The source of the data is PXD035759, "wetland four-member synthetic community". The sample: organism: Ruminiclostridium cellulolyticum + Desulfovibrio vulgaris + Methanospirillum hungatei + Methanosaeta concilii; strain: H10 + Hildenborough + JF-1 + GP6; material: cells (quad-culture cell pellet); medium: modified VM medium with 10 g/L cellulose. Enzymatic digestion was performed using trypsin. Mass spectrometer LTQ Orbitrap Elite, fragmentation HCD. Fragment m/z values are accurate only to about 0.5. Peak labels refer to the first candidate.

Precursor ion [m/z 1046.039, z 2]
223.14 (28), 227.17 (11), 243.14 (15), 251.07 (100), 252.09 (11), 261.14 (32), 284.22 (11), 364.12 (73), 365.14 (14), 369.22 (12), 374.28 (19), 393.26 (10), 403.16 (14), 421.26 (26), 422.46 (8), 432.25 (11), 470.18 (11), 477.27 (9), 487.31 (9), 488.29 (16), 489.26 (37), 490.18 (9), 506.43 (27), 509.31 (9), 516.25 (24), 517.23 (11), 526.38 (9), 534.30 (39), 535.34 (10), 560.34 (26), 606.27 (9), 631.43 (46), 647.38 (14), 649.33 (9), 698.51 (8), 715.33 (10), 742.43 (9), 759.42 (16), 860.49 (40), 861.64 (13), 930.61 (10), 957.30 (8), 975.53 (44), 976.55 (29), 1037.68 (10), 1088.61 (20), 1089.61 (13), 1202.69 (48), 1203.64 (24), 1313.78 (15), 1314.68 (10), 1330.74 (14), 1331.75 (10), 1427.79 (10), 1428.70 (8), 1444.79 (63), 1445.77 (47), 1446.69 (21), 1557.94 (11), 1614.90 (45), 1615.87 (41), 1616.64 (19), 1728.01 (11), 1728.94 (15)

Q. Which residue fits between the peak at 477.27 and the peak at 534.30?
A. With a residue mass of 57.02, glycine (G) matches the gap of 57.03.

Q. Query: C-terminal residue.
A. That is lysine (K).

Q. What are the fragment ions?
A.
- 261.14: y2
- 374.28: y3
- 489.26: y4
- 560.34: y5
- 631.43: y6
- 759.42: y7
- 860.49: y8
- 975.53: y9
- 488.29: y9++
- 1088.61: y10
- 1202.69: y11
- 1330.74: y12
- 1444.79: y13
- 1557.94: y14
- 1614.90: y15
- 1728.01: y16
- 251.07: b2
- 364.12: b3
- 477.27: b4
- 534.30: b5
- 647.38: b6
- 243.14: y2-H2O
- 742.43: y7-NH3
- 1427.79: y13-NH3
- 516.25: b5-H2O
- 223.14: a2
- 506.43: a5
- 365.14: b3 isotope
- 490.18: y4 isotope
- 517.23: b5-H2O isotope
- 535.34: b5 isotope
- 861.64: y8 isotope
- 976.55: y9 isotope
- 1089.61: y10 isotope
- 1203.64: y11 isotope
- 1331.75: y12 isotope
- 1428.70: y13-NH3 isotope
- 1445.77: y13 isotope
- 1615.87: y15 isotope
- 1728.94: y16 isotope

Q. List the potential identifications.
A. SYILGINQNIDTQAADLNK (0.99)

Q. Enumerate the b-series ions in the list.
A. b2, b3, b4, b5 and b6.

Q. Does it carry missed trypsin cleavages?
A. None were missed.

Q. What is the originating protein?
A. cellulase (Ccel_2337, B8I5D7, Ruminiclostridium cellulolyticum), residues 495 to 513.

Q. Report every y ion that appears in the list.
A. y2, y3, y4, y5, y6, y7, y8, y9, y10, y11, y12, y13, y14, y15 and y16.